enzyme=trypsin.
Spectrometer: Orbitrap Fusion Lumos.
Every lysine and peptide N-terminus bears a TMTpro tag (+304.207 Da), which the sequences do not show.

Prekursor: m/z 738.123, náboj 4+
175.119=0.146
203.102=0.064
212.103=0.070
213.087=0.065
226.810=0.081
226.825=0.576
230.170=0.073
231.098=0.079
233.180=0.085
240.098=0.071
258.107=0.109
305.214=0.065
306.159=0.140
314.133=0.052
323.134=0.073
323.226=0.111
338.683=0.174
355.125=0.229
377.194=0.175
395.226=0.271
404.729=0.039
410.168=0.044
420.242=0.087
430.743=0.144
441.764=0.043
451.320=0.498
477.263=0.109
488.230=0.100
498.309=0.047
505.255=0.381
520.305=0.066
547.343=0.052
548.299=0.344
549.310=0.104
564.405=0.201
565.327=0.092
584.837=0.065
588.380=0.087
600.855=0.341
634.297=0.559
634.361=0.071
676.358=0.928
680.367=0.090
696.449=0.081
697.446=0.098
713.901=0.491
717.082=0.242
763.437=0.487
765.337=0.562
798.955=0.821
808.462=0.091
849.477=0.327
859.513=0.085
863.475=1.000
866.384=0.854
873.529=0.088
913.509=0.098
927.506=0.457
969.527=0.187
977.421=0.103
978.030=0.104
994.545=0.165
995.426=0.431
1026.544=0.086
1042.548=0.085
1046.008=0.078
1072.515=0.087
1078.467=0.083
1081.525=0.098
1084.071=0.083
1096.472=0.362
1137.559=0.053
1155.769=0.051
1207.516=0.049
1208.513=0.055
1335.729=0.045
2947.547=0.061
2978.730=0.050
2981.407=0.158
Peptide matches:
1. DGAQLAALRPEVAEQTETMEQAMR (0.99)
Chemical formula: C116[13C]7H206N34[15N]2O43S2 | Calculated monoisotopic mass: 2948.4656 Da | Intensity explained: 65% | Observed mass: 2948.463 Da
Labelled peaks:
175.119,y1+
203.102,internal TE-CO
213.087,internal TE-H2O
231.098,internal TE
240.098,internal EQ-H2O
258.107,internal EQ
305.214,whole tag
306.159,y2+
377.194,y3+
420.242,b1+
477.263,b2+
488.230,y4-NH3+
505.255,y4+
520.305,a3+
548.299,b3+
600.855,b9++
634.297,y5+
676.358,b4+
713.901,b11++
763.437,b12++
765.337,y6+
798.955,b13++
863.475,b14++
866.384,y7+
913.509,b7-H2O+
927.506,b15++
977.421,y8-H2O+
978.030,b16++
995.426,y8+
1042.548,b17++
1072.515,y19-NH3++
1078.467,y9-H2O+
1084.071,b18-H2O++
1096.472,y9+
1137.559,y20++
1207.516,y10-NH3+
1208.513,y10-NH3+ 13C